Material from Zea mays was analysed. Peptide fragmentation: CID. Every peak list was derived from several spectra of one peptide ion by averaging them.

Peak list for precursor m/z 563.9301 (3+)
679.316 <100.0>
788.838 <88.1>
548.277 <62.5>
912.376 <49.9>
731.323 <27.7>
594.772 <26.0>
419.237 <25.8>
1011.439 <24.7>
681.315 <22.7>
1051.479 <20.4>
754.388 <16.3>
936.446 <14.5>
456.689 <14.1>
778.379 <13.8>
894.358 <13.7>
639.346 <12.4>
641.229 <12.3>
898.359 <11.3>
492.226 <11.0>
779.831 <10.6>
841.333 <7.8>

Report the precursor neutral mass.
Multiplying (m/z − 1.00728) by 3 gives a neutral mass of 1688.768 Da.

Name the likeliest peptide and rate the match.
IDC[+57.0215]LHN[+0.9840]SAVMELMR - 99%

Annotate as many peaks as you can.
679.32 = y5; 788.84 = y13(2+); 548.28 = y4; 912.38 = b8; 731.32 = y12(2+); 594.77 = y10(2+); 419.24 = y3; 1011.44 = b9; 1051.48 = y9; 936.45 = y8; 456.69 = b8(2+); 778.38 = y6; 894.36 = b8-H2O; 779.83 = y13-H2O(2+); 841.33 = b7

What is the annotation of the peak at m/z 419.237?
The ion y3 gives the peak at m/z 419.237; it corresponds to the last 3 residues (LMR), charge 1+.